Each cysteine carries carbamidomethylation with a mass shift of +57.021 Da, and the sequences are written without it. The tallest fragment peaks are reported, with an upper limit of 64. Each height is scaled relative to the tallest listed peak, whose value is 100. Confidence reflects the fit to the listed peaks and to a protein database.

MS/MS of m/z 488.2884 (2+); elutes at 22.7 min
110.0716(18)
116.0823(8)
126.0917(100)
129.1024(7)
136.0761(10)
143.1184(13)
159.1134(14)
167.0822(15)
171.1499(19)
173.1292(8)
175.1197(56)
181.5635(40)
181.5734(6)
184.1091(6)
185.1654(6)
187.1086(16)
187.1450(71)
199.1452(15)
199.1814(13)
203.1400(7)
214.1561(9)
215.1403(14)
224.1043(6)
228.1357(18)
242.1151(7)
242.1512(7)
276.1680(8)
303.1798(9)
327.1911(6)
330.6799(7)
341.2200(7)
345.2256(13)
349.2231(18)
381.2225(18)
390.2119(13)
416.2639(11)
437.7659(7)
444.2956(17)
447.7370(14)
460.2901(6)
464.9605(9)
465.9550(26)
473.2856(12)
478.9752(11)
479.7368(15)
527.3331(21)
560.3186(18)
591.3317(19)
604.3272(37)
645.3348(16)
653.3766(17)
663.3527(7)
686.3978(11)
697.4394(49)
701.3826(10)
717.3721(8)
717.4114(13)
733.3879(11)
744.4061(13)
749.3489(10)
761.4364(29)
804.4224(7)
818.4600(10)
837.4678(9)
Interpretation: TLK[+42.0106]M[+15.9949]VK[+42.0106]R
Posterior probability: 0.90
Molecular formula: C42H78N12O12S | Matched intensity: 44% | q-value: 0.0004 | Protein's organism: Saccharomyces cerevisiae | Measured neutral mass: 974.562 Da
Peak assignments: 126.0917 is K(ac)-NH3 immonium | 143.1184 is K(ac) immonium | 175.1197 is y1 | 187.1450 is a2 | 215.1403 is b2 | 345.2256 is y2 | 349.2231 is y5-CH4SO++ | 381.2225 is y5++ | 437.7659 is y6++ | 444.2956 is y3 | 527.3331 is y4-CH4SO | 591.3317 is y4 | 697.4394 is y5-CH4SO | 744.4061 is y5-NH3 | 761.4364 is y5

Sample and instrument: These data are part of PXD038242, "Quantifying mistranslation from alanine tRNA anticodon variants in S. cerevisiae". The material is from Saccharomyces cerevisiae. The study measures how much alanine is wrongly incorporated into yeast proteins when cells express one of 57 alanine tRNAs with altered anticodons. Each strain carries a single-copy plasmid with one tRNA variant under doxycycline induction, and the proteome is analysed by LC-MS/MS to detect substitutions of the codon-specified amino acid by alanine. Sample conditions: material: cells; medium: medium lacking leucine and uracil. Protein digestion was performed with trypsin. How were the spectra acquired? On Orbitrap Eclipse, using HCD.